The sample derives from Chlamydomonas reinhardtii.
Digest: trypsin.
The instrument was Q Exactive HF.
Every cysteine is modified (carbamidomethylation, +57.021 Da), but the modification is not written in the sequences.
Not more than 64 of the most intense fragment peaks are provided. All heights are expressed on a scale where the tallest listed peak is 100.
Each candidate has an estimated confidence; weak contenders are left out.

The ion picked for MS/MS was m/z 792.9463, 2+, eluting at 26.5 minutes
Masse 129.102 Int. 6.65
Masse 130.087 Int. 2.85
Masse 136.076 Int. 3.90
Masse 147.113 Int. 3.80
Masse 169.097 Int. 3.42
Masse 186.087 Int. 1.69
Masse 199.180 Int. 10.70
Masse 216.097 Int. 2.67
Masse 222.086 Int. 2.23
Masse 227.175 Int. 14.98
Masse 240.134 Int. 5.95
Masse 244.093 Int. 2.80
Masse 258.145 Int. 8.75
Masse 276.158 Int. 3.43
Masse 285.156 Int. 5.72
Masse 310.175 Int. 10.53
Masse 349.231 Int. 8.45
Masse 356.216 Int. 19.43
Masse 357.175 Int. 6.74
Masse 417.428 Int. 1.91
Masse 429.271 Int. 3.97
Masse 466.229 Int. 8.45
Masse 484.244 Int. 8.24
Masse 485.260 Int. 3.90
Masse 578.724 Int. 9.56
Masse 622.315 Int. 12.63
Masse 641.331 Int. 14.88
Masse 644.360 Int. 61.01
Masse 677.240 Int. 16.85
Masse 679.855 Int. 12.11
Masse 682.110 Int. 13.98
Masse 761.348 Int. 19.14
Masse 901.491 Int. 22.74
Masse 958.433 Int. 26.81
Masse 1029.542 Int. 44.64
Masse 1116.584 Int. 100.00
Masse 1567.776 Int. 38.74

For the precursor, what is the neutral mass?
1583.878 Da, from (m/z − 1.00728) × 2.

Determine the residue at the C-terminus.
Lysine (K)

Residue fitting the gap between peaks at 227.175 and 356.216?
Taking the difference yields 129.041, in agreement with glutamate (E), residue mass 129.043.

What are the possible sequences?
LLELSGAKEPSALEK
Confidence: 99%

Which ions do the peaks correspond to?
1116.584  y11
644.360  y6
1029.542  y10
901.491  y8
356.216  b3
227.175  b2
679.855  y13++
199.180  a2
258.145  y2-H2O
129.102  y1-H2O
147.113  y1
276.158  y2
130.087  y1-NH3
216.097  internal SGA

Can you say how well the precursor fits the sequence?
Taking 792.9458 as the calculated m/z, the error equals +0.6 ppm.

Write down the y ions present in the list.
y1, y2, y6, y8, y10, y11 and y13.